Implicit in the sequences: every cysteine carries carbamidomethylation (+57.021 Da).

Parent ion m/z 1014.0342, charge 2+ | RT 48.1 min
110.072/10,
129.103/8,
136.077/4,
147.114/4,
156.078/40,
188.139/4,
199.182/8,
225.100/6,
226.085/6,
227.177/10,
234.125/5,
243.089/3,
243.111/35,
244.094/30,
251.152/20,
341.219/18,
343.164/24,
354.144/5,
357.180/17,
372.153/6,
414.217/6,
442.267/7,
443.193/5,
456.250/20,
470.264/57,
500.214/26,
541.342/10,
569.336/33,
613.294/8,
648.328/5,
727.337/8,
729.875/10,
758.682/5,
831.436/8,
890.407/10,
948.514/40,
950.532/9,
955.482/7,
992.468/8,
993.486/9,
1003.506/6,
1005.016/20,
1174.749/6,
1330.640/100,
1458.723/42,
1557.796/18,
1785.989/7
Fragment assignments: 156.078 y1 +H, 243.111 y2 +S, 372.153 y3 +Q[Deamidated], 443.193 y4 +A, 500.214 y5 +G, 613.294 y6 +L, 727.337 y7 +N, 890.407 y8 +Y, 1003.506 y9 +I, 1330.640 y12 +PTE, 1458.723 y13 +K, 729.875 y13²⁺, 1557.796 y14 +V, 227.177 b2 +II, 341.219 b3 +N, 470.264 b4 +E, 569.336 b5 +V, 225.100 y2-H2O, 354.144 y3-H2O, 199.182 a2, 442.267 a4, 541.342 a5, 1005.016 parent-H2O²⁺, 226.085 internal NE-H2O, 244.094 internal NE, 343.164 internal NEV, 357.180 internal INE, 456.250 internal INEV, 110.072 immonium H, 136.077 immonium Y
Possible peptides: {"IINEVKPTEIYNLGAQ[Deamidated]SH": "99%"}
Mods: deamidation on Q16; Molecular formula: C90H143N23O30; Mass error: +8.2 ppm; Cleavages seen: 14 of 17; Taxon: Homo sapiens; Measured neutral mass: 2026.054 Da; Residues the ladder does not order: P7-E9

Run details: The sample was obtained from Homo sapiens. MS/MS fragmentation: HCD.